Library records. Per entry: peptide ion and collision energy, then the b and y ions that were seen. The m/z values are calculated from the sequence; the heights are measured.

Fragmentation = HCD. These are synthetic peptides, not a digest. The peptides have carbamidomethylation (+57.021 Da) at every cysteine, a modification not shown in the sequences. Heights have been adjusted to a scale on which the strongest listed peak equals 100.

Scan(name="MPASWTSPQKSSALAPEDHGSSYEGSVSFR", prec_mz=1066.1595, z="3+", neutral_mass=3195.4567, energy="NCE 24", peak_list=[(656.80,25,"y12++"),(674.30,13,"b6"),(714.31,11,"y13++"),(761.33,12,"b7"),(772.38,23,"b15++"),(827.36,100,"y15++"),(862.88,22,"y16++"),(1011.47,24,"b19++"),(1031.48,16,"y9"),(1118.51,18,"y10"),(1175.53,26,"y11"),(1218.57,31,"y23++"),(1262.09,23,"y24++"),(1312.59,21,"y12"),(1312.61,21,"y25++"),(1449.17,11,"y27++"),(1472.72,10,"b14"),(1533.22,10,"y29++"),(1543.76,23,"b15"),(1653.71,29,"y15"),(1884.88,9,"b18")])

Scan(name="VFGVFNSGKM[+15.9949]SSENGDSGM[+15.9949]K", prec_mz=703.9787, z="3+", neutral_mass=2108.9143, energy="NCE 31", peak_list=[(147.11,21,"y1"),(247.14,67,"b2"),(304.17,100,"b3"),(351.17,10,"y3"),(403.23,10,"b4"),(438.20,39,"y4"),(553.23,8,"y5"),(610.25,9,"y6"),(680.28,8,"y13++"),(723.80,14,"y14++"),(724.29,30,"y7"),(780.82,27,"y15++"),(853.34,7,"y8"),(854.35,51,"y16++"),(932.40,47,"y18++"),(1005.93,11,"y19++"),(1027.40,11,"y10"),(1174.44,7,"y11")])

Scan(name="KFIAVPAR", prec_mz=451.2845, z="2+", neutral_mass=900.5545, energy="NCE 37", peak_list=[(175.12,33,"y1"),(221.64,1,"y4++"),(246.16,1,"y2"),(276.17,8,"b2"),(343.21,34,"y3"),(389.25,4,"b3"),(442.28,18,"y4"),(460.29,2,"b4"),(513.31,73,"y5"),(559.36,2,"b5"),(626.40,100,"y6"),(773.47,68,"y7")])

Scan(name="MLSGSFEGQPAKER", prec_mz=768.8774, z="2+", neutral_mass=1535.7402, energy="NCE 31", peak_list=[(175.12,25,"y1"),(245.13,31,"b2"),(304.16,15,"y2"),(332.16,7,"b3"),(432.26,10,"y3"),(457.74,5,"y8++"),(476.22,6,"b5"),(574.79,7,"y10++"),(600.35,100,"y5"),(603.30,18,"y11++"),(646.82,69,"y12++"),(703.36,18,"y13++"),(728.40,9,"y6"),(752.33,9,"b7"),(785.43,70,"y7"),(914.47,37,"y8"),(937.41,5,"b9"),(1061.54,37,"y9"),(1148.57,16,"y10"),(1205.59,29,"y11"),(1292.62,64,"y12"),(1405.71,4,"y13")])

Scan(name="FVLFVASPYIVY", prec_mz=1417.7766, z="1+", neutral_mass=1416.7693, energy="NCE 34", peak_list=[(182.08,1,"y1"),(247.14,93,"b2"),(281.15,5,"y2"),(360.23,100,"b3"),(507.30,23,"b4"),(606.36,8,"b5"),(654.35,4,"y5"),(677.40,4,"b6"),(764.43,2,"b7")])